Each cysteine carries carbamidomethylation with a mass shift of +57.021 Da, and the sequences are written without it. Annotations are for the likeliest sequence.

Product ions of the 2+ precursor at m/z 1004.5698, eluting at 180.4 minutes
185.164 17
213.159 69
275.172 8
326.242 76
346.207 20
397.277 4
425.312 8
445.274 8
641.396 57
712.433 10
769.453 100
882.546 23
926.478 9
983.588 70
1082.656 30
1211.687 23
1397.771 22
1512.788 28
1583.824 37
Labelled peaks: y3 +GAK (275.172), y4 +A (346.207), y5 +V (445.274), y7 +PV (641.396), y8 +A (712.433), y9 +G (769.453), y10 +I (882.546), y11 +T (983.588), y12 +V (1082.656), y13 +E (1211.687), y15 +GE (1397.771), y16 +N[+0.9840] (1512.788), y17 +A (1583.824), b2 +VL (213.159), b3 +L (326.242), b4 +V (425.312), b9 (926.478), a2 (185.164), internal LLVA (397.277)
Peptide call: VLLVAN[+0.9840]GEEVTIGAPVVAGAK
Match probability: 99%
Modifications: deamidation on N6
Chemical formula: C90H154N22O29
Monoisotopic mass: 2007.1252 Da
Precursor error: -0.1 ppm
Matched intensity: 100%
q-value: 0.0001
Organism: Pseudomonas putida
Neutral mass: 2007.125 Da
Residues whose order the peaks leave open: V1-L2, G7-E8, P15-V16, G19-K21

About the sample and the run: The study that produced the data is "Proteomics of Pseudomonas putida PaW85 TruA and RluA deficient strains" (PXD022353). Organism(s): Pseudomonas putida KT2440. Sample conditions: strain: PaW85 (KT2440 isogenic); material: whole cells; genotype: truA deletion; medium: M9 glucose + casamino acids; time: mid-log phase. The digestion used trypsin. The data come from LTQ Orbitrap XL.